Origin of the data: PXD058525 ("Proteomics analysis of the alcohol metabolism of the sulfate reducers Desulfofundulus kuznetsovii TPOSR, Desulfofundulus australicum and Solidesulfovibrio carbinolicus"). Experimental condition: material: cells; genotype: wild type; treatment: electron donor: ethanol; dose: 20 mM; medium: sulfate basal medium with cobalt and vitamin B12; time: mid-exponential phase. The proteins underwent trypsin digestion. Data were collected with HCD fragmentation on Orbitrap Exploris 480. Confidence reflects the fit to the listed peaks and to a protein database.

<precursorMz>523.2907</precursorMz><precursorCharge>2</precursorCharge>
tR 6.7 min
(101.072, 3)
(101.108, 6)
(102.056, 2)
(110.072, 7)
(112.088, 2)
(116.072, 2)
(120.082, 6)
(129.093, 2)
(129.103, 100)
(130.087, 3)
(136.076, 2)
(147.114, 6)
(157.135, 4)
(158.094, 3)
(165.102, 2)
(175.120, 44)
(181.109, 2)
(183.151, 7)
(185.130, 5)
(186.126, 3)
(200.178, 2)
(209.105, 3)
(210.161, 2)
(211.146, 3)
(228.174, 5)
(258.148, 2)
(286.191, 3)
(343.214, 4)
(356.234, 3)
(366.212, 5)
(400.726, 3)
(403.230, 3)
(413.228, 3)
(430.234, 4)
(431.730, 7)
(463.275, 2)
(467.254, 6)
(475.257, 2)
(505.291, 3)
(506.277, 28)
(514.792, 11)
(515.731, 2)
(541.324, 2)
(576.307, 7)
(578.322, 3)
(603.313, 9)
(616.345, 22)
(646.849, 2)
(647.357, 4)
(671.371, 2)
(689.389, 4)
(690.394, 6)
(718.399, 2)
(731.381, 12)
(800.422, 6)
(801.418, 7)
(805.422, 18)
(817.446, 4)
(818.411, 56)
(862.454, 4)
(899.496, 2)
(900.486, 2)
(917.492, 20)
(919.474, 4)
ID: KVSDGVGVER
Estimated confidence: very strong
Other possibilities: none in contention
Mods: none; Calculated monoisotopic mass: 1044.5564 Da; Backbone bonds with an ion: 6 of 9; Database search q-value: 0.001; Protein: Large ribosomal subunit protein bL19 (rplS, A0A4P6HJE3); Residues whose order the peaks leave open: G5-G7, V8-E9
Peak labels:
- 175.120: y1
- 403.230: y3
- 616.345: y6
- 731.381: y7
- 818.411: y8
- 917.492: y9
- 228.174: b2
- 430.234: b4
- 158.094: y1-NH3
- 541.324: y5-H2O
- 210.161: b2-H2O
- 211.146: b2-NH3
- 101.108: a1
- 200.178: a2
- 102.056: imm(E)
- 112.088: imm(R-NH3)
Another precursor seems to contribute: KVQITAQEK [z=2] - y1 147.114, b3 356.234, y4 475.257, y5 576.307, y6 689.389, y7 817.446